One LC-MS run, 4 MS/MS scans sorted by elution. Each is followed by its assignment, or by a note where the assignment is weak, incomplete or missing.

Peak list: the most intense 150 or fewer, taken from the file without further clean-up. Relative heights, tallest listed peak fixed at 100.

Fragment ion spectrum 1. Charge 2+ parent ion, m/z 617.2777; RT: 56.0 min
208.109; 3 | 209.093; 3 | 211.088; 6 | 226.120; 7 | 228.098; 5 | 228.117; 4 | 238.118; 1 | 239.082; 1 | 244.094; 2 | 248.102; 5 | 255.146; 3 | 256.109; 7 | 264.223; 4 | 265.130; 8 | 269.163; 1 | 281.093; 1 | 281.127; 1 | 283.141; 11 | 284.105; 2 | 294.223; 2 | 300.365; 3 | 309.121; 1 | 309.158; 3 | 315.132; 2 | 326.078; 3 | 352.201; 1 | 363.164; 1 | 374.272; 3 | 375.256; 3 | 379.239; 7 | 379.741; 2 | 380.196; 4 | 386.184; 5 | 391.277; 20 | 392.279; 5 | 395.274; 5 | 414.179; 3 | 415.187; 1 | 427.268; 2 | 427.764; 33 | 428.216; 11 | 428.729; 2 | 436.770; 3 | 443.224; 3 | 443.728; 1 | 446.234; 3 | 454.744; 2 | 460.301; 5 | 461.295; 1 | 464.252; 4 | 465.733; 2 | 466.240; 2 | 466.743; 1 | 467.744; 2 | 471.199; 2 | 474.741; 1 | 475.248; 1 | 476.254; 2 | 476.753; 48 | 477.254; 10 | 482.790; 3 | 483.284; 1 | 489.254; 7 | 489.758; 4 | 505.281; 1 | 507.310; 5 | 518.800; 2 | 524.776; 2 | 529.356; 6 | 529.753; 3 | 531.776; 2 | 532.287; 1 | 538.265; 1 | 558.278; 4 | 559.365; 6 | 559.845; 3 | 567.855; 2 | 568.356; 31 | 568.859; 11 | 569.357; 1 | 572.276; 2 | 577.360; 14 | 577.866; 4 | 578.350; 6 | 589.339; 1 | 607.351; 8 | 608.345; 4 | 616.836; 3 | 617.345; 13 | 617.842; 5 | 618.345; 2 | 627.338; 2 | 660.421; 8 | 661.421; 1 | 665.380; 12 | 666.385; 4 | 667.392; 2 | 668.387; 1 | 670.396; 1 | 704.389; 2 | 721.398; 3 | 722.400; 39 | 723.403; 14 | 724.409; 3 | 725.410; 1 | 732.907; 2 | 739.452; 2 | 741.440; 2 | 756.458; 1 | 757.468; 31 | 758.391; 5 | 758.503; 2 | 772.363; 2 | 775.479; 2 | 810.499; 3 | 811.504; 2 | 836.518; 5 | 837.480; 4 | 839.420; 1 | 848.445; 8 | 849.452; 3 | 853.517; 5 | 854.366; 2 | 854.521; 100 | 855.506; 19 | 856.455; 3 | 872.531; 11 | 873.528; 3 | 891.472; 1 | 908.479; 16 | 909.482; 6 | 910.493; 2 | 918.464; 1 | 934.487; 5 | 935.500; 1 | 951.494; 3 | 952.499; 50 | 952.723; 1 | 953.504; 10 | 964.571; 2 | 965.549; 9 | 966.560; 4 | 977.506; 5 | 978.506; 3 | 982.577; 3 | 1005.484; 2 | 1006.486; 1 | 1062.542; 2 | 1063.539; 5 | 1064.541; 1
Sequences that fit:
1. SAS[+79.9663]WGSADQLK[+4.0251] | good, 95%
Precursor error: +2.6 ppm; Protein match: Glucocorticoid-induced transcript 1 protein (GLCCI1, Q86VQ1); Position in protein: 221-231; Measured neutral mass: 1232.541 Da
Fragment matches: b3-H3PO4+ at 228.098 | y2+ at 264.223 | b3+ at 326.078 | y3-H2O+ at 374.272 | y3-NH3+ at 375.256 | b4-H3PO4+ at 414.179 | y8-NH3++ at 446.234 | y8++ at 454.744 | b5-H3PO4+ at 471.199 | y9-H3PO4++ at 489.254 | y9-H3PO4++ isotope at 489.758 | y4+ at 507.310 | y10-H3PO4++ at 524.776 | y5+ at 578.350 | y6+ at 665.380 | y6+ isotope at 666.385 | y6+ 2nd isotope at 667.392 | y7-H2O+ at 704.389 | y7+ at 722.400 | y7+ isotope at 723.403 | y7+ 2nd isotope at 724.409 | y7+ 3rd isotope at 725.410 | y8+ at 908.479 | y8+ isotope at 909.482 | y8+ 2nd isotope at 910.493 | y9-H3PO4+ at 977.506 | y9-H3PO4+ isotope at 978.506

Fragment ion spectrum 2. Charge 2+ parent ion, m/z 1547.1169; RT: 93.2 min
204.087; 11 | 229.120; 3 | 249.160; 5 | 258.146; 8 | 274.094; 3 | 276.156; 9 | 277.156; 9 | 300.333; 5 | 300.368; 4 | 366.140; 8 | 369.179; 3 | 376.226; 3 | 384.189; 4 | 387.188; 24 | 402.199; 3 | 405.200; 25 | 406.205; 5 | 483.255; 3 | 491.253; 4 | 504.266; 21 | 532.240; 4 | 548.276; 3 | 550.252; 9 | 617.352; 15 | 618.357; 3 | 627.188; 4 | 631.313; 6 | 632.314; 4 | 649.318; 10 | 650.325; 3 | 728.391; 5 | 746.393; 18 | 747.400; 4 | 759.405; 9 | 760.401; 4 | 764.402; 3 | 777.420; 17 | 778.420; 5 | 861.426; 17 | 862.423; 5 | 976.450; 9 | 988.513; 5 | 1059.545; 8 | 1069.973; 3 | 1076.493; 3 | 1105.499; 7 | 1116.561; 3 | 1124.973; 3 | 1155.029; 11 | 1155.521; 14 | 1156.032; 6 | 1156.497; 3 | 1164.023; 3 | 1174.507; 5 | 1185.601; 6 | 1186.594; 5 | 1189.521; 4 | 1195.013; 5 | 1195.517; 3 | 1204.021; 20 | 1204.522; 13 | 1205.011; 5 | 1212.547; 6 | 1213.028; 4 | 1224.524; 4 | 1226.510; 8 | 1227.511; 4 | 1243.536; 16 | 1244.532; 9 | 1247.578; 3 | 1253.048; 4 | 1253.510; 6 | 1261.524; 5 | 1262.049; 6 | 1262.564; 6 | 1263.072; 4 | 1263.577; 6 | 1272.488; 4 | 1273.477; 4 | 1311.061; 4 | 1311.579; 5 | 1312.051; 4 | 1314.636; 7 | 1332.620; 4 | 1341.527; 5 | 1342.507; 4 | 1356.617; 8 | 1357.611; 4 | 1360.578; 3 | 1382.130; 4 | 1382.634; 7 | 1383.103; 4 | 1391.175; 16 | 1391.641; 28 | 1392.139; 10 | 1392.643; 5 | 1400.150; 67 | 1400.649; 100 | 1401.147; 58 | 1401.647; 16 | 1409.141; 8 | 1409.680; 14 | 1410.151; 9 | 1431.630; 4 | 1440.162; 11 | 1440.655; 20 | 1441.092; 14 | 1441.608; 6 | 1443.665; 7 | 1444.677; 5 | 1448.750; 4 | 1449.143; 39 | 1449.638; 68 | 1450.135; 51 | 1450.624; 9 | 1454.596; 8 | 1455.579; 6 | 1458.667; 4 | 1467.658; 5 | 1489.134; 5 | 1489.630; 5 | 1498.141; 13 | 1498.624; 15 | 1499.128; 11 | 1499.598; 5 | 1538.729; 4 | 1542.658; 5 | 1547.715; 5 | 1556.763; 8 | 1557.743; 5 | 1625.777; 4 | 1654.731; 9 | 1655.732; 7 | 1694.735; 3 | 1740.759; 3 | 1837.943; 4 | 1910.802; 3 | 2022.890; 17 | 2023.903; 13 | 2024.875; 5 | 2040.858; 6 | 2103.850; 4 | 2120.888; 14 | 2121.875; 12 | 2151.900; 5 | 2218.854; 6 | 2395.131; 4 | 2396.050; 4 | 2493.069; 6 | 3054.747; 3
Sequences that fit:
1. YLVDGTKPNAGS[+79.9663]EEIS[+79.9663]S[+79.9663]EDDELVEEK | good, 95%
Precursor error: +3.7 ppm; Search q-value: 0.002; Protein match: Protein AATF (AATF, Q9NY61); Position in protein: 305-330; Measured neutral mass: 3092.219 Da
Fragment matches: a2+ at 249.160 | y2-H2O+ at 258.146 | y2+ at 276.156 | b2+ at 277.156 | b3+ at 376.226 | y3-H2O+ at 387.188 | int DGTK at 402.199 | y3+ at 405.200 | y3+ isotope at 406.205 | b4+ at 491.253 | y4+ at 504.266 | b5+ at 548.276 | y5+ at 617.352 | y5+ isotope at 618.357 | b6-H2O+ at 631.313 | b6-H2O+ isotope at 632.314 | b6+ at 649.318 | b6+ isotope at 650.325 | y6-H2O+ at 728.391 | y6+ at 746.393 | y6+ isotope at 747.400 | b7-H2O+ at 759.405 | b7+ at 777.420 | b7+ isotope at 778.420 | y7+ at 861.426 | y7+ isotope at 862.423 | y8+ at 976.450 | b9+ at 988.513 | b10+ at 1059.545 | y9+ at 1105.499 | b11+ at 1116.561 | y10-H3PO4+ at 1174.507 | b12-H3PO4+ at 1185.601 | b12-H3PO4+ isotope at 1186.594 | y10+ at 1272.488 | y21++ at 1273.477 | b13-H3PO4+ at 1314.636 | y11-H3PO4+ at 1341.527 | b24-H3PO4++ at 1360.578 | b14-H3PO4+ at 1443.665 | b14-H3PO4+ isotope at 1444.677 | y12-H3PO4+ at 1454.596 | p-H3PO4++ at 1498.141 | b15-H3PO4+ at 1556.763 | b15+ at 1654.731 | b15+ isotope at 1655.732 | y19-H3PO4+ at 2218.854

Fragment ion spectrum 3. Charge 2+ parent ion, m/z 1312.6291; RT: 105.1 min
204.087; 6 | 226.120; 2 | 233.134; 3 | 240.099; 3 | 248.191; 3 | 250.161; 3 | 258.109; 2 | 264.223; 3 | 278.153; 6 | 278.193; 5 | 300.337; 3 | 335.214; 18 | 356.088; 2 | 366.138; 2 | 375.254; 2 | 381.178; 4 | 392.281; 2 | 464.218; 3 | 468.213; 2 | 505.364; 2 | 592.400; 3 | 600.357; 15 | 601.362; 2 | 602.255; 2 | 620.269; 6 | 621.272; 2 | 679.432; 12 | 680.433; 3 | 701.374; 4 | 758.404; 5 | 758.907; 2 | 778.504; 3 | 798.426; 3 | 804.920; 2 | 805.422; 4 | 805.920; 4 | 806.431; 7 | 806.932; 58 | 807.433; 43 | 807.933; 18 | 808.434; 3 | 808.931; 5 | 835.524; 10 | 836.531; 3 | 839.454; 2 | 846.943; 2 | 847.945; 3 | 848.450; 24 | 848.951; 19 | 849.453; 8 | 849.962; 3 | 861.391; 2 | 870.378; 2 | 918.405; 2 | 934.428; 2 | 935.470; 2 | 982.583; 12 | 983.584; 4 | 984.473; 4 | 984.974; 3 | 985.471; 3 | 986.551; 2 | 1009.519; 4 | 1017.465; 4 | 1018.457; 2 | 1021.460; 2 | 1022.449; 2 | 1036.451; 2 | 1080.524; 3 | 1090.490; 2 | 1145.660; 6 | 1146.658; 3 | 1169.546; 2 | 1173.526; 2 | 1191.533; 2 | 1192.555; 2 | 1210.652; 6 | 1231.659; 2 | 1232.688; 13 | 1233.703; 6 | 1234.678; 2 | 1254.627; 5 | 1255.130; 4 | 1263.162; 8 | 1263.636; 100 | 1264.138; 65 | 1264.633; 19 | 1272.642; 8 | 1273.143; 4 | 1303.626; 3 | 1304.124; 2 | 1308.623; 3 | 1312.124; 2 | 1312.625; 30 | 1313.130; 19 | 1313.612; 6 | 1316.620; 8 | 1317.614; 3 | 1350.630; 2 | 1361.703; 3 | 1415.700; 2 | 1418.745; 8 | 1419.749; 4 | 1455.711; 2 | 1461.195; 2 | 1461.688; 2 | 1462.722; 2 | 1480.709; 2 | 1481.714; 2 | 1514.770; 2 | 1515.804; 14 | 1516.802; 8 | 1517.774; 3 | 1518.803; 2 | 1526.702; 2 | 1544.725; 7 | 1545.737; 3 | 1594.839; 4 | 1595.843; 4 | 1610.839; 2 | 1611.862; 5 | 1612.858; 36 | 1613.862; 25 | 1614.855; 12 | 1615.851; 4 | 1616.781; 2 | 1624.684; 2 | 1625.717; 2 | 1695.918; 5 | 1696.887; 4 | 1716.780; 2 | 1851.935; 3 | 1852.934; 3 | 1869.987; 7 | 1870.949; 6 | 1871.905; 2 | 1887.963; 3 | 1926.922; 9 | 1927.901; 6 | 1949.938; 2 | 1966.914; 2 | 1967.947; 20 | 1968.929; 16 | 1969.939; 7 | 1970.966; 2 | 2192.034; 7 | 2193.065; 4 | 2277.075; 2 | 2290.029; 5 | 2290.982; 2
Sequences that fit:
1. SR[+6.0201]PALS[+79.9663]PLGDIDFC[+57.0215]PPNPGPDGPR[+6.0201] | good, 85%
2. S[+79.9663]R[+6.0201]PALSPLGDIDFC[+57.0215]PPNPGPDGPR[+6.0201] | speculative, 5%
The peaks do not settle the modification site.
Precursor error: +5.5 ppm; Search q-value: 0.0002; Protein match: Proline-rich protein 12 (PRR12, Q9ULL5); Position in protein: 1130-1153; Measured neutral mass: 2623.244 Da
Fragment matches (best match): b2-NH3+ at 233.134 | b2+ at 250.161 | y2+ at 278.193 | y3+ at 335.214 | b6-H3PO4+ at 600.357 | b6-H3PO4+ isotope at 601.362 | y7+ at 701.374 | y10+ at 1009.519 | b10+ at 1080.524 | y11+ at 1169.546 | b12-H3PO4+ at 1210.652 | p-H3PO4++ at 1263.636 | p-H3PO4++ isotope at 1264.138 | p-H3PO4++ 2nd isotope at 1264.633 | p-H2O++ at 1303.626 | p-H2O++ isotope at 1304.124 | b12+ at 1308.623 | p++ at 1312.625 | p++ isotope at 1313.130 | y12+ at 1316.620 | y12+ isotope at 1317.614 | b13+ at 1455.711 | b14-H3PO4+ at 1517.774 | y14-H2O+ at 1526.702 | y14+ at 1544.725 | y14+ isotope at 1545.737 | y16+ at 1716.780 | y18+ at 1926.922 | b21-H3PO4+ at 2192.034 | b21+ at 2290.029

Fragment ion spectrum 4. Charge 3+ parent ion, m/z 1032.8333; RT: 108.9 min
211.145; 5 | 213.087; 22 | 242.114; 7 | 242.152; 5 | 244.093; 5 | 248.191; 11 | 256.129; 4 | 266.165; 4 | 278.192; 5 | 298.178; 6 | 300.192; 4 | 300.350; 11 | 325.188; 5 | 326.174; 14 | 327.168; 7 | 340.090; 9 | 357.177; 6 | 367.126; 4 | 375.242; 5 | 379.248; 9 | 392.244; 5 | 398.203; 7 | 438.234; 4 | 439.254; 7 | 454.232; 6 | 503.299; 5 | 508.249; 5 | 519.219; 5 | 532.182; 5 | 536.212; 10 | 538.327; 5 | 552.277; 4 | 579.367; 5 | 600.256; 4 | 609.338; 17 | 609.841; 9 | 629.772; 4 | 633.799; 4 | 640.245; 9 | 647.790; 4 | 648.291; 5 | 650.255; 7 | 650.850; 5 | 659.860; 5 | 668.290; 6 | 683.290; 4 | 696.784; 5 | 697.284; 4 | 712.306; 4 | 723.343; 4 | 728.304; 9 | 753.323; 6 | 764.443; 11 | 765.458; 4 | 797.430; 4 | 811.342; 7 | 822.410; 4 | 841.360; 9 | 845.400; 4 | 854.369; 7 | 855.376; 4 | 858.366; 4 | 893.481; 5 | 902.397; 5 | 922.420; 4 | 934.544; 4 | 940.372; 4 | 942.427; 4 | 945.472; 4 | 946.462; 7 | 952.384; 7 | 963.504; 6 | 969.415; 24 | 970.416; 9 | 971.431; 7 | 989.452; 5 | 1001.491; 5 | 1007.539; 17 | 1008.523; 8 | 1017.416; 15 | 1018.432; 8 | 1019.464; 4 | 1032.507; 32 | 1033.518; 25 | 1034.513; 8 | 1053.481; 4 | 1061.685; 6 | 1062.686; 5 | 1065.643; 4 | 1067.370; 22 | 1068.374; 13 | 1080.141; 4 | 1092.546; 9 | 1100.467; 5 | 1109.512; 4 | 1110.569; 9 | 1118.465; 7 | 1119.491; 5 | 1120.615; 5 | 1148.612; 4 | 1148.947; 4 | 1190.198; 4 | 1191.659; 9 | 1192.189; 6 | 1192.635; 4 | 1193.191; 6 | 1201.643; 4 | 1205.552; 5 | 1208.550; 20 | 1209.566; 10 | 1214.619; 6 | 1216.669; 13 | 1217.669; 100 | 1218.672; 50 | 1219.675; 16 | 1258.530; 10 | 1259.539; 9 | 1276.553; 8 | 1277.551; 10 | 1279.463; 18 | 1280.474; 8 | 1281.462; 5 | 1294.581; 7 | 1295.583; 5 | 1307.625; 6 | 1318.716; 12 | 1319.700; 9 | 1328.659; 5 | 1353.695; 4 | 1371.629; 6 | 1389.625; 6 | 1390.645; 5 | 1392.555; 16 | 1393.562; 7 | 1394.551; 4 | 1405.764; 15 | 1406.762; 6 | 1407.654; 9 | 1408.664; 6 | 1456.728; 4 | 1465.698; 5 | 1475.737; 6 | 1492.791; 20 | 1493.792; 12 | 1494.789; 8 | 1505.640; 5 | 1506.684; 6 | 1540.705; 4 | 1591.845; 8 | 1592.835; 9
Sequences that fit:
1. S[+79.9663]ATPVNC[+57.0215]EQPDILVSSTPINEGQTVLDK[+4.0251] | tentative, 50%
2. SAT[+79.9663]PVNC[+57.0215]EQPDILVSSTPINEGQTVLDK[+4.0251] | tentative, 45%
The peaks do not settle the modification site.
Protein match: TATA element modulatory factor (TMF1, P82094); Position in protein: 399-426; Measured neutral mass: 3095.478 Da
Fragment matches (best match): int PI at 211.145 | int PD at 213.087 | b3-H3PO4+ at 242.114 | int NE at 244.093 | y2+ at 266.165 | int TPV at 298.178 | int LVS at 300.192 | int PIN at 325.188 | int PDI at 326.174 | b3+ at 340.090 | int INE at 357.177 | y3+ at 379.248 | b5-H3PO4+ at 438.234 | int PDIL at 439.254 | int QPDI at 454.232 | int NC[+57.0215]EQ at 532.182 | b5+ at 536.212 | int PDILV at 538.327 | b6-H3PO4+ at 552.277 | y5+ at 579.367 | y11++ at 609.338 | y11++ isotope at 609.841 | b6+ at 650.255 | y12-H2O++ at 650.850 | y12++ at 659.860 | b7-H3PO4+ at 712.306 | int PVNC[+57.0215]EQ at 728.304 | y7+ at 764.443 | b8-H3PO4+ at 841.360 | y8+ at 893.481 | b9-H3PO4+ at 969.415 | b9-H3PO4+ isotope at 970.416 | y9+ at 1007.539 | y10+ at 1120.615 | y11+ at 1217.669 | y11+ isotope at 1218.672 | y11+ 2nd isotope at 1219.675 | b11+ at 1279.463 | b11+ isotope at 1280.474 | b12-H3PO4+ at 1294.581 | b12-H3PO4+ isotope at 1295.583 | y12+ at 1318.716 | b12+ at 1392.555 | b12+ isotope at 1393.562 | y13+ at 1405.764 | y13+ isotope at 1406.762 | b13-H3PO4+ at 1407.654 | b13-H3PO4+ isotope at 1408.664 | y27-NH3++ at 1456.728 | y14-NH3+ at 1475.737 | y14+ at 1492.791 | y14+ isotope at 1493.792 | y14+ 2nd isotope at 1494.789 | b13+ at 1505.640 | y15+ at 1591.845 | y15+ isotope at 1592.835

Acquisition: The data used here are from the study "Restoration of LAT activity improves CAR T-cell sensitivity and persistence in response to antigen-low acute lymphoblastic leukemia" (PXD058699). Taxon: Homo sapiens. The proteins underwent trypsin digestion. Setup: Q Exactive HF-X, HCD.